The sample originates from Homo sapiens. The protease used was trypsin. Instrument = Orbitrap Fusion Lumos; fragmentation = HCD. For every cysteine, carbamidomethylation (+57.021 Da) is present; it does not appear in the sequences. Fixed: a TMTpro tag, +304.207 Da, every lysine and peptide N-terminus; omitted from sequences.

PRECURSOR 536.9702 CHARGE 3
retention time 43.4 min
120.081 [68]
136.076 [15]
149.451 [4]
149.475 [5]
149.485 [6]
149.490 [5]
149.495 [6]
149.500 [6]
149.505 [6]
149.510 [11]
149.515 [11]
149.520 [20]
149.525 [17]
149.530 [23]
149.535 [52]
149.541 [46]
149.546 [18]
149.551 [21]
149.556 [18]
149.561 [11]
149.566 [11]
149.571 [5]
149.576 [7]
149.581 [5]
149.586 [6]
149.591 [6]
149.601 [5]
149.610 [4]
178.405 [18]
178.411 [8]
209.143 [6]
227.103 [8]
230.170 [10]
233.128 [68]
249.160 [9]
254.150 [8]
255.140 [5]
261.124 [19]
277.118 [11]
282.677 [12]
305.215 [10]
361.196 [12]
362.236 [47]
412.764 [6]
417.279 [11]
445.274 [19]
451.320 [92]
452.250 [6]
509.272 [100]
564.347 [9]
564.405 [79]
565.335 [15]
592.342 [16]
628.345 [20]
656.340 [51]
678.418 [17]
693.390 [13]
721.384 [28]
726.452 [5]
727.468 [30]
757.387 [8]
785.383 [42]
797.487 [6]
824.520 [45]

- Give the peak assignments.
  - 509.272: b2
- 451.320: y1
- 564.405: y2
- 120.081: imm(F)
- 233.128: int. PY-28
- 656.340: b3
- 362.236: b1
- 824.520: y4
- 785.383: b4
- 727.468: y3
- 721.384: b4-64
- 628.345: a3
- 261.124: int. PY
- 445.274: b2-64
- 592.342: b3-64
- 136.076: imm(Y)
- 277.118: int. FE
- 305.215: whole tag
- 757.387: a4
- 227.103: int. EP
- 412.764: y4^2+

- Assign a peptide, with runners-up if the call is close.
  GM[Oxidation]FEPYLK - 99%

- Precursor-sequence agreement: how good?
  With a calculated m/z of 536.9699, the error comes to +0.6 ppm.

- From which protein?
  AP-3 complex subunit beta-1 (AP3B1, O00203), residues 366 to 373; number of other genes with the same peptide: 1.